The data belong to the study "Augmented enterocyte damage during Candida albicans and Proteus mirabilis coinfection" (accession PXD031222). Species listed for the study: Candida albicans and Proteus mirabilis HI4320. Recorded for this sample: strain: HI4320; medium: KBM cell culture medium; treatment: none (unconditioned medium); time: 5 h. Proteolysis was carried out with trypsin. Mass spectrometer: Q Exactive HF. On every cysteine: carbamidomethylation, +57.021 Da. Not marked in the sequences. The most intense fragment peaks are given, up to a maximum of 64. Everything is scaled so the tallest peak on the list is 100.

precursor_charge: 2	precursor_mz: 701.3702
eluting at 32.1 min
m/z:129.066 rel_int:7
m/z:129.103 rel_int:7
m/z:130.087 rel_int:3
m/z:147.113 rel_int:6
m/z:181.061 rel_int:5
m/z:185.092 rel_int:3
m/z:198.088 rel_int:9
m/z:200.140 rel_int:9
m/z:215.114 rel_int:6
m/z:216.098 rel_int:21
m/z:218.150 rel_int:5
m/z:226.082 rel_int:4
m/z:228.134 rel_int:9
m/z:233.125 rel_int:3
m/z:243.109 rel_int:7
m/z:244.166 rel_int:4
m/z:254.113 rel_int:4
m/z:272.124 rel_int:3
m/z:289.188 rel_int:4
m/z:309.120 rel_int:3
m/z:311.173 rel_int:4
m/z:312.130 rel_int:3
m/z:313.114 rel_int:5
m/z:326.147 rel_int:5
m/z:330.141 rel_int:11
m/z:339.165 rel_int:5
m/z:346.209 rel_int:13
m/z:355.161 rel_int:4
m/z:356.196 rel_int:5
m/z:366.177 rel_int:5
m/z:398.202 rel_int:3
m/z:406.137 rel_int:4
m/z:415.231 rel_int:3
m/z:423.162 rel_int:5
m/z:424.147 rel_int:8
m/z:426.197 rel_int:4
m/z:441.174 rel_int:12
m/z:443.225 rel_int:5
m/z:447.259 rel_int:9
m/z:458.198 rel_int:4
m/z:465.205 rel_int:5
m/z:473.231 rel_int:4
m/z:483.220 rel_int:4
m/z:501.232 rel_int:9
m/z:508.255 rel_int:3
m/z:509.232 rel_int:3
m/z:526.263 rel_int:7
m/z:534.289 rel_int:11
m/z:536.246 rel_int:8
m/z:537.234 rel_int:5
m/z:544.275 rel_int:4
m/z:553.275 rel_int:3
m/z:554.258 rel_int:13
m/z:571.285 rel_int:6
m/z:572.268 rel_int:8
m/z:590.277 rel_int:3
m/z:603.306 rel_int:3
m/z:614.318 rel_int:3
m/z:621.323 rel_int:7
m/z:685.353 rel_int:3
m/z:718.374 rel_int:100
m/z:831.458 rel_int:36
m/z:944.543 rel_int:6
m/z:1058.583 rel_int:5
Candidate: GASQNIIPSSTGAAK (confidence 0.99)
Chemical formula: C58H100N18O22; Precursor error: -0.1 ppm; Share of listed intensity explained: 74%; Backbone bonds with an ion: 13 of 14; Protein: Glyceraldehyde-3-phosphate dehydrogenase (gapA, B4EXT7); Measured neutral mass: 1400.726 Da
Annotated peaks:
m/z:129.066 rel_int:7 annotation:b2+
m/z:129.103 rel_int:7 annotation:y1-H2O+
m/z:130.087 rel_int:3 annotation:y1-NH3+
m/z:147.113 rel_int:6 annotation:y1+
m/z:181.061 rel_int:5 annotation:n/a
m/z:185.092 rel_int:3 annotation:int PS
m/z:198.088 rel_int:9 annotation:b3-H2O+
m/z:200.140 rel_int:9 annotation:y2-H2O+
m/z:215.114 rel_int:6 annotation:int QN-CO
m/z:216.098 rel_int:21 annotation:b3+
m/z:218.150 rel_int:5 annotation:y2+
m/z:226.082 rel_int:4 annotation:n/a
m/z:228.134 rel_int:9 annotation:int NI
m/z:233.125 rel_int:3 annotation:n/a
m/z:243.109 rel_int:7 annotation:int QN
m/z:244.166 rel_int:4 annotation:n/a
m/z:254.113 rel_int:4 annotation:int PSS-H2O
m/z:272.124 rel_int:3 annotation:int PSS
m/z:289.188 rel_int:4 annotation:y3+
m/z:309.120 rel_int:3 annotation:n/a
m/z:311.173 rel_int:4 annotation:n/a
m/z:312.130 rel_int:3 annotation:int SQN-H2O
m/z:313.114 rel_int:5 annotation:n/a
m/z:326.147 rel_int:5 annotation:b4-H2O+
m/z:330.141 rel_int:11 annotation:int SQN
m/z:339.165 rel_int:5 annotation:n/a
m/z:346.209 rel_int:13 annotation:y4+
m/z:355.161 rel_int:4 annotation:n/a
m/z:356.196 rel_int:5 annotation:int QNI
m/z:366.177 rel_int:5 annotation:n/a
m/z:398.202 rel_int:3 annotation:n/a
m/z:406.137 rel_int:4 annotation:n/a
m/z:415.231 rel_int:3 annotation:n/a
m/z:423.162 rel_int:5 annotation:n/a
m/z:424.147 rel_int:8 annotation:n/a
m/z:426.197 rel_int:4 annotation:n/a
m/z:441.174 rel_int:12 annotation:b5-NH3+
m/z:443.225 rel_int:5 annotation:int SQNI
m/z:447.259 rel_int:9 annotation:y5+
m/z:458.198 rel_int:4 annotation:b5+
m/z:465.205 rel_int:5 annotation:n/a
m/z:473.231 rel_int:4 annotation:n/a
m/z:483.220 rel_int:4 annotation:n/a
m/z:501.232 rel_int:9 annotation:int PSSTGA
m/z:508.255 rel_int:3 annotation:n/a
m/z:509.232 rel_int:3 annotation:n/a
m/z:526.263 rel_int:7 annotation:n/a
m/z:534.289 rel_int:11 annotation:y6+
m/z:536.246 rel_int:8 annotation:n/a
m/z:537.234 rel_int:5 annotation:n/a
m/z:544.275 rel_int:4 annotation:n/a
m/z:553.275 rel_int:3 annotation:b6-H2O+
m/z:554.258 rel_int:13 annotation:b6-NH3+
m/z:571.285 rel_int:6 annotation:b6+
m/z:572.268 rel_int:8 annotation:n/a
m/z:590.277 rel_int:3 annotation:n/a
m/z:603.306 rel_int:3 annotation:y7-H2O+
m/z:614.318 rel_int:3 annotation:n/a
m/z:621.323 rel_int:7 annotation:y7+
m/z:685.353 rel_int:3 annotation:n/a
m/z:718.374 rel_int:100 annotation:y8+
m/z:831.458 rel_int:36 annotation:y9+
m/z:944.543 rel_int:6 annotation:y10+
m/z:1058.583 rel_int:5 annotation:y11+